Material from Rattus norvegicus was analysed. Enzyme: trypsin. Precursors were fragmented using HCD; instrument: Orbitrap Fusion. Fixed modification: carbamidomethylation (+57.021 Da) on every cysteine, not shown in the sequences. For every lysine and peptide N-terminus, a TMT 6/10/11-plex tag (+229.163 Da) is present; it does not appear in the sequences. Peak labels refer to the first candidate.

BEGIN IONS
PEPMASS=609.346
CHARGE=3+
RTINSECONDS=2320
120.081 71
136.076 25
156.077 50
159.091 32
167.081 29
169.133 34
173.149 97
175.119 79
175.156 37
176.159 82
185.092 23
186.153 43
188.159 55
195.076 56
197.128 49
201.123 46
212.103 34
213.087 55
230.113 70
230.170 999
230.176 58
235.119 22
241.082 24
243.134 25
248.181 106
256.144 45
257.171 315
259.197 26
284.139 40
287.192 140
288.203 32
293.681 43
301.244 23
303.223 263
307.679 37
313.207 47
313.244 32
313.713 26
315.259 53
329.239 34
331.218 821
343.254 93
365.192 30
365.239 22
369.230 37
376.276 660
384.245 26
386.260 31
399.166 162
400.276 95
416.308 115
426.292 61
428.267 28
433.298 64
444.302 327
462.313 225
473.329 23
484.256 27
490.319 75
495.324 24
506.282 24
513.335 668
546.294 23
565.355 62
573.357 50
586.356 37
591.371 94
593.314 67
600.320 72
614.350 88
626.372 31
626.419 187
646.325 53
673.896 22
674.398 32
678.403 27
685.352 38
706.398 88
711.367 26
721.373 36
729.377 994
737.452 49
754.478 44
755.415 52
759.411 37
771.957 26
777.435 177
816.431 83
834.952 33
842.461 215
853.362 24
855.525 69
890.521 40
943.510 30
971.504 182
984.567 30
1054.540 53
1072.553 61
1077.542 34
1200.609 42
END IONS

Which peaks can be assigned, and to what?
376.276 y1
513.335 y2
257.171 y2++
626.419 y3
313.713 y3++
754.478 y4
855.525 y5
984.567 y6
331.218 b1
428.267 b2
614.350 b3
729.377 b4
842.461 b5
971.504 b6
1072.553 b7
1200.609 b8
495.324 y2-H2O
737.452 y4-NH3
369.230 y4-NH3++
711.367 b4-H2O
1054.540 b7-H2O
303.223 a1
400.276 a2
586.356 a3
943.510 a6
212.103 int. TQ-H2O
230.113 int. TQ
243.134 int. IE
256.144 int. PW-CO
284.139 int. PW
399.166 int. PWD
159.091 Imm-W
230.170 tag ion

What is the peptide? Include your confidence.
{"TPWDIETQIHK": "firm"}

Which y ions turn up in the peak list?
y1, y2, y3, y4, y5 and y6.